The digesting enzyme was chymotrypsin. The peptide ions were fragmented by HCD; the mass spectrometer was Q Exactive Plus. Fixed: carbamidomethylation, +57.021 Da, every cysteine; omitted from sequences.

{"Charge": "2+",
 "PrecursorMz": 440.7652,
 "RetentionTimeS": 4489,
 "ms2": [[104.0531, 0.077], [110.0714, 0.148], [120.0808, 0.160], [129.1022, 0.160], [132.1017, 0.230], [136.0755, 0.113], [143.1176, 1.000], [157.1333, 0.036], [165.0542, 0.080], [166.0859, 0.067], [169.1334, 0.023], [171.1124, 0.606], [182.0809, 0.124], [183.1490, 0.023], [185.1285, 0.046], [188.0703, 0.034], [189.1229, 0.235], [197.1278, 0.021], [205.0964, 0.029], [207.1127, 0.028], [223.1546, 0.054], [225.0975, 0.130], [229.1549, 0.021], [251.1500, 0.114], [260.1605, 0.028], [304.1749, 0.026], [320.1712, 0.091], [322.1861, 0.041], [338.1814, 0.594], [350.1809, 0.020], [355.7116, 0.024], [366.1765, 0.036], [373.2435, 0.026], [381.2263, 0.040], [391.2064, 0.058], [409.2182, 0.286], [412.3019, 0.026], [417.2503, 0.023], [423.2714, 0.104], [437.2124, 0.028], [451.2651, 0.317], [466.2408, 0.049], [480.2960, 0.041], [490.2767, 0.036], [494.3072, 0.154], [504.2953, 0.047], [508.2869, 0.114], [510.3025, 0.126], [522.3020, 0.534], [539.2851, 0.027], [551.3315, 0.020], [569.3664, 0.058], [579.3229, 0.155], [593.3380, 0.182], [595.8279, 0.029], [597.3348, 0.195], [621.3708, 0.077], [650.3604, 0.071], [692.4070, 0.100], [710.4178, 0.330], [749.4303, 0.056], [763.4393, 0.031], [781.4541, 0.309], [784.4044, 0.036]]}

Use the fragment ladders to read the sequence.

The precursor ion (m/z 440.7652, charge 2+) has a neutral mass of 879.516 Da.

With water plus a proton (19.018) as the starting point, the y ladder from the C-terminus reads:
y1 132.1017: +113.0839 = L/I
y2 189.1229: +57.0212 = G
y3 260.1605: +71.0376 = A
y4 373.2435: +113.0830 = L/I
y5 510.3025: +137.0590 = H
y6 597.3348: +87.0323 = S
y7 710.4178: +113.0830 = L/I
y8 781.4541: +71.0363 = A
Last y ion to whole peptide (MH+): 99.07 = V

b ions read from the N-terminal end; the starting point is a proton (1.007):
b2 171.1124: +170.1051 = a gap that could be A + V, or G + L/I
b(n) 508.2869: +337.1745 = a stretch that the mass alone does not identify
b(n) 621.3708: +113.0839 = L/I
b(n) 692.4070: +71.0362 = A
b(n) 749.4303: +57.0233 = G
Beyond the last b ion, up to the whole peptide (MH+, less water): 113.08 = L/I

Match: VALSHIAGL, calculated mass 879.518 Da. Note that the steps do not separate L from I.

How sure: 99%
Annotation: 143.1176 -> a(2), 171.1124 -> b(2), 338.1814 -> int LSH, 710.4178 -> y(7), 451.2651 -> int LSHI, 781.4541 -> y(8), 409.2182 -> int ALSH, 189.1229 -> y(2), 132.1017 -> y(1), 597.3348 -> y(6), 579.3229 -> y(6)-18, 110.0714 -> H immonium, 225.0975 -> int SH, 510.3025 -> y(5), 508.2869 -> b(5), 251.1500 -> int HI, 692.4070 -> b(7), 320.1712 -> int LSH-18, 621.3708 -> b(6), 749.4303 -> b(8), 223.1546 -> int HI-28, 185.1285 -> int AL, 322.1861 -> int HIA, 490.2767 -> b(5)-18, 157.1333 -> int AL-28, 763.4393 -> y(8)-18, 260.1605 -> y(3), 373.2435 -> y(4), 355.7116 -> y(7)^2